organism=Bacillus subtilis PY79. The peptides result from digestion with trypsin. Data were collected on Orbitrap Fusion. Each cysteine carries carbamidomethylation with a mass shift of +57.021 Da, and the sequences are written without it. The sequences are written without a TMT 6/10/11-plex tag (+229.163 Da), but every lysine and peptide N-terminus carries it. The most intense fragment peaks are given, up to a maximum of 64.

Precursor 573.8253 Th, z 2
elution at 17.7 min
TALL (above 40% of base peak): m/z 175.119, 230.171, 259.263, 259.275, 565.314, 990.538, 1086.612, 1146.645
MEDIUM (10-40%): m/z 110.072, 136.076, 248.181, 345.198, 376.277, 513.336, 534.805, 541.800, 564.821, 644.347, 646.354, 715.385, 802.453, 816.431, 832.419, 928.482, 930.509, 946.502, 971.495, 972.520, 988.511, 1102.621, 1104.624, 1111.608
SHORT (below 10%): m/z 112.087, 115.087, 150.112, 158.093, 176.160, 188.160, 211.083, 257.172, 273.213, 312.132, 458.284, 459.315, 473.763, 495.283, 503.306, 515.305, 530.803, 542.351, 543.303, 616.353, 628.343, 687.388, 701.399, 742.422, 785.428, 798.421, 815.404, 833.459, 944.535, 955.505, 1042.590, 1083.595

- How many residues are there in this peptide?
  A total of 8 residues.

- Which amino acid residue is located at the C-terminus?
  Arginine (R)

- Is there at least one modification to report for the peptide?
  None to report.

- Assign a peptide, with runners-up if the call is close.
  DLGEATRR
ID confidence: 99%

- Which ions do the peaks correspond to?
  175.119 [y1 +R]; 503.306 [y4 +ATR]; 802.453 [y7 +LGE]; 345.198 [b1 +D]; 458.284 [b2 +L]; 515.305 [b3 +G]; 644.347 [b4 +E]; 715.385 [b5 +A]; 816.431 [b6 +T]; 158.093 [y1-NH3]; 785.428 [y7-NH3]; 798.421 [b6-H2O]; 955.505 [b7-NH3]; 616.353 [a4]; 687.388 [a5]; 564.821 [precursor-H2O++]; 565.314 [precursor-NH3++]; 1146.645 [precursor]; 112.087 [immonium R-NH3]; 230.171 [intact tag]

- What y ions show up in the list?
  y1, y4 and y7.

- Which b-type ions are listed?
  b1, b2, b3, b4, b5 and b6.